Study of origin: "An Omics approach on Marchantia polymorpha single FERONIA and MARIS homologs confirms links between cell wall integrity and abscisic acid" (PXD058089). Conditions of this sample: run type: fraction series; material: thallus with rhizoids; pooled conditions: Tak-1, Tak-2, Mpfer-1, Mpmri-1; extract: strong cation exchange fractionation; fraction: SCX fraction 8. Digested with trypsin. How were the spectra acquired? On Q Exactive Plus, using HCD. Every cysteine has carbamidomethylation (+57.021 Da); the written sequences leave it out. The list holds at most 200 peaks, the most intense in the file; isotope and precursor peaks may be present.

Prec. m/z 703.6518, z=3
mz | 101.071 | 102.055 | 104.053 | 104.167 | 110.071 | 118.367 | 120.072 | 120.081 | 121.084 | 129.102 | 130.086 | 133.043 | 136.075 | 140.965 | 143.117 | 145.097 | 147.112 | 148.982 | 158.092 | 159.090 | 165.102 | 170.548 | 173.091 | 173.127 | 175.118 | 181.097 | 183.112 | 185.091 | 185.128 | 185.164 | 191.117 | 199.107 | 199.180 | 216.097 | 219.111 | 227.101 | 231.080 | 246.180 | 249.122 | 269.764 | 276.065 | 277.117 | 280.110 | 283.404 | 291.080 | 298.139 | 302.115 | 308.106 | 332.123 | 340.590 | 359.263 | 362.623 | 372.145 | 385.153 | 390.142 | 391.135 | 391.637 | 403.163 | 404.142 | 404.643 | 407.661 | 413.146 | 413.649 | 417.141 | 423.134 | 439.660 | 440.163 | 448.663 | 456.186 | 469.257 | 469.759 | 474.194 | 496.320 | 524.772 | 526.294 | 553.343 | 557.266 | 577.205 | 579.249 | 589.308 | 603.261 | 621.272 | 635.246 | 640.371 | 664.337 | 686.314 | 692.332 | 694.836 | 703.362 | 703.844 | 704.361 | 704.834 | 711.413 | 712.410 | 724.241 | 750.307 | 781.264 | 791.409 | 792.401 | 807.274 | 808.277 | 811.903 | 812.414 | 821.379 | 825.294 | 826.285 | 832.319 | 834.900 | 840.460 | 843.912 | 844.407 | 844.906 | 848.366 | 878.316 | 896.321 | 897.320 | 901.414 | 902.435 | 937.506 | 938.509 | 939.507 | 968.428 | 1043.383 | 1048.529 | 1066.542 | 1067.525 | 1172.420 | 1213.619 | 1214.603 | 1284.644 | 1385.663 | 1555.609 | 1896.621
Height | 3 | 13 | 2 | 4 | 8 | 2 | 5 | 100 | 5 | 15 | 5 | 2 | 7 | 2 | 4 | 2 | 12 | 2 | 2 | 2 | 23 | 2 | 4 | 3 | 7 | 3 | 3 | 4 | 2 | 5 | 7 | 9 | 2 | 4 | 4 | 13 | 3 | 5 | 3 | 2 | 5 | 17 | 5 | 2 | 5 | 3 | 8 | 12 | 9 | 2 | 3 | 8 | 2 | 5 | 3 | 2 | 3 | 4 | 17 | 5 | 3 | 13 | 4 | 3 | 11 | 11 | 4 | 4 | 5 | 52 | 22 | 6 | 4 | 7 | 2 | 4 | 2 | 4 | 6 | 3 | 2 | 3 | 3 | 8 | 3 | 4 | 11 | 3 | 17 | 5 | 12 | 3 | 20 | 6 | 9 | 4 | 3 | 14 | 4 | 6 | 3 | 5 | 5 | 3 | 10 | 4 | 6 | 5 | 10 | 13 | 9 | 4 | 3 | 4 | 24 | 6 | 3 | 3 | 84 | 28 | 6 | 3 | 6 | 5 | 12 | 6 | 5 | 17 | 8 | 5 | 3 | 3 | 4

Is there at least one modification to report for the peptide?
Reportable modification: yes; oxidation on M6.

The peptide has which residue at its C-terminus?
Lysine (K).

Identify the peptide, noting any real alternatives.
  FCDPGM(ox)TAFEPEASGHLVK | 99%

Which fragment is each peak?
102.055 [imm. E], 104.053 [imm. M], 110.071 [imm. H], 120.081 [imm. F], 121.084 [imm. F 13C], 129.102 [y1-H2O], 130.086 [y1-NH3], 133.043 [imm. C(cam)], 145.097 [int. TA-CO], 147.112 [y1], 173.091 [int. TA], 191.117 [int. AF-CO], 199.107 [int. EP-CO], 216.097 [int. ASG], 219.111 [int. AF], 227.101 [int. EP], 246.180 [y2], 249.122 [int. FE-CO], 276.065 [int. CD], 277.117 [int. FE], 280.110 [a2], 298.139 [int. PEA], 302.115 [int. PGM(ox)], 308.106 [b2], 359.263 [y3], 403.163 [int. PGM(ox)T], 417.141 [int. DPGM(ox)], 423.134 [b3], 469.257 [y9^2], 469.759 [y9^2 13C], 496.320 [y4], 524.772 [y10-H2O^2], 553.343 [y5], 577.205 [b5], 579.249 [int. PEASGH], 621.272 [int. PGM(ox)TAF], 640.371 [y6], 711.413 [y7], 712.410 [y7 13C], 724.241 [b6], 807.274 [b7-H2O], 808.277 [b7-H2O 13C], 811.903 [y16-CH4SO^2], 825.294 [b7], 834.900 [y16-H2O^2], 840.460 [y8], 843.912 [y16^2], 844.407 [y16^2 13C], 844.906 [y16^2 13C2], 878.316 [b8-H2O], 896.321 [b8], 897.320 [b8 13C], 901.414 [y17^2], 937.506 [y9], 938.509 [y9 13C], 939.507 [y9 13C2], 1043.383 [b9], 1048.529 [y10-H2O], 1066.542 [y10], 1172.420 [b10], 1213.619 [y11], 1284.644 [y12]

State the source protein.
UMP-CMP kinase (AXG93_2265s1060, A0A176WCD6), residues 323 to 341.

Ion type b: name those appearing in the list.
b2, b3, b5, b6, b7, b8, b9 and b10.

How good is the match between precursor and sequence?
Error in ppm: -0.4 (calculated m/z 703.6520).